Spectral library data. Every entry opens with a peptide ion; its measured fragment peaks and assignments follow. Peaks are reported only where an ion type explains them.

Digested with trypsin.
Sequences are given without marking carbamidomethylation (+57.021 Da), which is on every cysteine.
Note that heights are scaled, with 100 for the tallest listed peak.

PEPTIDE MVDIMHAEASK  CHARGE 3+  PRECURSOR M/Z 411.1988
(104.052, 72%) "immonium M"
(129.102, 22%) "y1-H2O"
(203.121, 66%) "a2"
(231.113, 26%) "b2"
(434.230, 31%) "y4"
(443.732, 19%) "y8²⁺"
(505.257, 40%) "y5"
(542.267, 15%) "y10-NH3²⁺"
(642.323, 44%) "y6"
(755.348, 12%) "y7-H2O"
(773.362, 100%) "y7"
(1001.470, 10%) "y9"
(1100.548, 87%) "y10"
Probability correct: 0.99

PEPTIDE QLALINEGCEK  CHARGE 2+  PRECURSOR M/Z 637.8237
(214.151, 50%) "a2"
(295.177, 52%) "b3-H2O"
(409.251, 49%) "b4-NH3"
(493.217, 70%) "y4"
(604.242, 26%) "y5-H2O"
(622.253, 19%) "y5"
(629.321, 39%) "precursor-NH3²⁺"
(719.273, 26%) "y6-NH3"
(736.294, 76%) "y6"
(832.351, 12%) "y7-NH3"
(849.393, 95%) "y7"
(1033.497, 100%) "y9"
Probability correct: 0.99